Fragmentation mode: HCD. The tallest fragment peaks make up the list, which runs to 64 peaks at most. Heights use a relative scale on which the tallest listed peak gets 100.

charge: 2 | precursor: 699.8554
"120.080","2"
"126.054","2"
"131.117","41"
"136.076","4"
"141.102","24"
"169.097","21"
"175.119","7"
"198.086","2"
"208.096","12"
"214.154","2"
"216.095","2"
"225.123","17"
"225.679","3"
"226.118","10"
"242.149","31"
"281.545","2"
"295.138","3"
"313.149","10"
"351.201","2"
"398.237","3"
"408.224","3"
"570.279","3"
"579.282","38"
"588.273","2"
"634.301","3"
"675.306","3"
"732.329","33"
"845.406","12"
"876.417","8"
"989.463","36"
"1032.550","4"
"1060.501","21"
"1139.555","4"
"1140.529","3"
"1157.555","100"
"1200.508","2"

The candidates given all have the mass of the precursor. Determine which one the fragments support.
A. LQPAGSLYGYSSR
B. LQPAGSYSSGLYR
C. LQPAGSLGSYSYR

C, LQPAGSLGSYSYR.

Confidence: 99%
Labelled peaks:
136.076 imm Y
141.102 PA-CO internal
169.097 PA internal
175.119 y1+
198.086 AGS-H2O internal
214.154 a2+
216.095 AGS internal
225.123 b2-NH3+
226.118 QP internal
242.149 b2+
313.149 PAGS internal
570.279 y11-H2O++
579.282 y11++
588.273 y4+
634.301 y12-H2O++
675.306 y5+
732.329 y6+
845.406 y7+
989.463 y9+
1060.501 y10+
1139.555 y11-H2O+
1140.529 y11-NH3+
1157.555 y11+